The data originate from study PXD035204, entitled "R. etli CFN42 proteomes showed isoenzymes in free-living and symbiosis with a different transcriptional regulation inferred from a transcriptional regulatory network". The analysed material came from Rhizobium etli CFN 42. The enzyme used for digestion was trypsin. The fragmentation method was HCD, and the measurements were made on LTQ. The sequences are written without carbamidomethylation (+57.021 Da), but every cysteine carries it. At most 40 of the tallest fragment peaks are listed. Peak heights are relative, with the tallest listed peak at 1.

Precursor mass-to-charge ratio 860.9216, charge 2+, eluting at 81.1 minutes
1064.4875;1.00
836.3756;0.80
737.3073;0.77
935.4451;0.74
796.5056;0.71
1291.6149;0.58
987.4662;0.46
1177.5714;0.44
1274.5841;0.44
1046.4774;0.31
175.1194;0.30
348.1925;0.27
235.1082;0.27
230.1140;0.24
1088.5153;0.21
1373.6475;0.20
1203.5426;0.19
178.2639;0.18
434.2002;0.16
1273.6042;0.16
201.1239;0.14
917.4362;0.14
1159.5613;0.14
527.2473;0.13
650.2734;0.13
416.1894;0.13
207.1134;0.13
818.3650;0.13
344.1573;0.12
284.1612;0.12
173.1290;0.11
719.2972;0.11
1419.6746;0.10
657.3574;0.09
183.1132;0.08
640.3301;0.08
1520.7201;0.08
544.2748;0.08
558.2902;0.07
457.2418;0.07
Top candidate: SFIVADTPGHEQYTR (99%)
Elemental formula: C76H113N21O25; Monoisotopic mass: 1719.8216 Da; Mass error: +4.1 ppm; Share of listed intensity explained: 23%; Backbone bonds with an ion: 7 of 14; Source protein: Sulfate adenylyltransferase subunit 1 (cysN, Q2KB49); Protein positions: 111-125; Neutral mass: 1719.829 Da; Residues whose order the peaks leave open: S1-F2, P8-T14
Peak identities:
- 987.47: y8
- 1274.58: y11
- 175.12: y1
- 348.19: b3
- 235.11: b2
- 1088.52: y9
- 1373.65: y12
- 1203.54: y10
- 207.11: a2